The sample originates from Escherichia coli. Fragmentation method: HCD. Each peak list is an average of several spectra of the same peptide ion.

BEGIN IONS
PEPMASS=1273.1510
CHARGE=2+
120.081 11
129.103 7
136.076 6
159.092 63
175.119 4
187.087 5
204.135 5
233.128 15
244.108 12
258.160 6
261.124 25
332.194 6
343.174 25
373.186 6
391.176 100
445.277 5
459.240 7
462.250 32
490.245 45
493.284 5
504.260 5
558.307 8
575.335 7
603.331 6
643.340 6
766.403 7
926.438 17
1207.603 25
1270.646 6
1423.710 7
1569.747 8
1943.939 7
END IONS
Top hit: FGWVIPYLFGASPAIC(+57.02)SSFLQGK
Match probability: 0.90
Modifications: carbamidomethylation on C16 | Intensity explained: 87% | From protein: Glutamate--cysteine ligase (gshA, P0A6W9) | Organism: Escherichia coli
Peak identities:
| m/z | ion |
|---|---|
| 204.135 | y2 |
| 332.194 | y3 |
| 445.277 | y4 |
| 766.403 | y7 |
| 926.438 | y8 |
| 1207.603 | y11 |
| 1569.747 | y15 |
| 391.176 | b3 |
| 490.245 | b4 |
| 603.331 | b5 |
| 129.103 | y1-H2O |
| 187.087 | b2-H2O |
| 462.250 | a4 |
| 575.335 | a5 |
| 233.128 | internal-PY-CO |
| 244.108 | internal-GW |
| 261.124 | internal-PY |
| 343.174 | internal-GWV |
| 120.081 | imm F |
| 136.076 | imm Y |
| 159.092 | imm W |